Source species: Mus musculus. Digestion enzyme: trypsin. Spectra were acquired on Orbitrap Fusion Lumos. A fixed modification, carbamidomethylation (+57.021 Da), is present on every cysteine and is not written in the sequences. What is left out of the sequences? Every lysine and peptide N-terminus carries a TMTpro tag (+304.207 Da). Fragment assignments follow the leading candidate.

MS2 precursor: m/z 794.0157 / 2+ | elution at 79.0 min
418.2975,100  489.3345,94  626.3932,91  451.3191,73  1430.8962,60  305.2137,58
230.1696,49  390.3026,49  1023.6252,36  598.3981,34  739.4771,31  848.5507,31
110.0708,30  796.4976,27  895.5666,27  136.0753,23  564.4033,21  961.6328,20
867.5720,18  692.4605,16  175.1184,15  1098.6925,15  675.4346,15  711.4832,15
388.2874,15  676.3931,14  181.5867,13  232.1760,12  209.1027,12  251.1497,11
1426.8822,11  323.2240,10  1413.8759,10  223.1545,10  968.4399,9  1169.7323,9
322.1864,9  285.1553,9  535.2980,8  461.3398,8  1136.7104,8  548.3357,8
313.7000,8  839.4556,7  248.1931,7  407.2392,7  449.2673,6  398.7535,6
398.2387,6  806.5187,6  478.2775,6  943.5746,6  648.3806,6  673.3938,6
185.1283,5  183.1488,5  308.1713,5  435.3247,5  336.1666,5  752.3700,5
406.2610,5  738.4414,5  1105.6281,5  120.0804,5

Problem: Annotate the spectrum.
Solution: {"b1": 418.2975, "b2": 489.3345, "b3": 626.3932, "y1": 451.3191, "whole tag": 305.2137, "a1": 390.3026, "b7": 1023.6252, "a3": 598.3981, "b4": 739.4771, "y5": 848.5507, "imm H": 110.0708, "b5": 796.4976, "b6": 895.5666, "y2": 564.4033, "y6": 961.6328, "a6": 867.5720, "y3": 692.4605, "y7": 1098.6925, "y3-NH3": 675.4346, "a4": 711.4832, "int(AH)": 209.1027, "int(HL)": 251.1497, "int(HL-CO)": 223.1545, "y8": 1169.7323, "int(AHL)": 322.1864, "int(GVQ)": 285.1553, "a2": 461.3398, "b8": 1136.7104, "int(HLGV)": 407.2392, "b5(2+)": 398.7535, "int(LGVQ)": 398.2387, "int(HLG)": 308.1713}

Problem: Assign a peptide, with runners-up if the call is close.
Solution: LAHLGVQIK
Estimated confidence: confident, 99%

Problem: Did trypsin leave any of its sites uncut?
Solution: Missed cleavages: none.

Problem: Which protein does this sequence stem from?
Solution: Dolichyl-diphosphooligosaccharide--protein glycosyltransferase subunit 1 (Rpn1, Q91YQ5), residues 82 to 90.

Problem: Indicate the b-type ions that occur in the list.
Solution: b1, b2, b3, b4, b5, b6, b7 and b8.

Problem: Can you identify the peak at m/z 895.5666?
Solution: At m/z 895.5666: b6, corresponding to the first 6 residues (LAHLGV), charge 1+.